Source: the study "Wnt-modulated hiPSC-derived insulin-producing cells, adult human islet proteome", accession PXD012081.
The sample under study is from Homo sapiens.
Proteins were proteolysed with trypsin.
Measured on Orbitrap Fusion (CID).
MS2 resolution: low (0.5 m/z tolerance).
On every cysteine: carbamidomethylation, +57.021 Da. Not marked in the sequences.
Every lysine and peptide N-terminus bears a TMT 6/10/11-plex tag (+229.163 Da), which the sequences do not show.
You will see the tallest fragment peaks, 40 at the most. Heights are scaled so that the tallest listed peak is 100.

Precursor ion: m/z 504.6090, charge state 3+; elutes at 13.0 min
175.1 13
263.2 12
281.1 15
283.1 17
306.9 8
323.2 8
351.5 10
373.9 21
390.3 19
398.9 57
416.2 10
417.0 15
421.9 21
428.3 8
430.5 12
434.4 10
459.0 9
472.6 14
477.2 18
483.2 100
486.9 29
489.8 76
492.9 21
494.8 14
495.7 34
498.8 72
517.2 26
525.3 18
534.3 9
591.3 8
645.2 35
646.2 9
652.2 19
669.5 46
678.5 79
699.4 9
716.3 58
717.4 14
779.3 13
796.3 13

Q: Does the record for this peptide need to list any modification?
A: The answer is no.

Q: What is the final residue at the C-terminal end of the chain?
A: R (arginine).

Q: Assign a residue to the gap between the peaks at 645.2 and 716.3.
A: The match is alanine (A): gap 71.1, residue mass 71.0.

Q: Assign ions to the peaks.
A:
ion	m/z
y1	175.1
y3	428.3
y4	525.3
y4²⁺	263.2
y5²⁺	306.9
y6	699.4
y7²⁺	398.9
y8²⁺	434.4
b3	517.2
b4	645.2
b4²⁺	323.2
b5	716.3
b11²⁺	669.5
y11²⁺ or b10²⁺	591.3
y7 or b6-NH3	796.3
b4 M+1	646.2
b5 M+1	717.4

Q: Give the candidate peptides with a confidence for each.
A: TGEQAPSSPPRR [confident]

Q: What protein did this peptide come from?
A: Receptor-type tyrosine-protein phosphatase F (PTPRF, P10586), residues 408 to 419.

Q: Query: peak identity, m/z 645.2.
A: That's b4 at m/z 645.2, in other words the first 4 residues (TGEQ), charge 1+.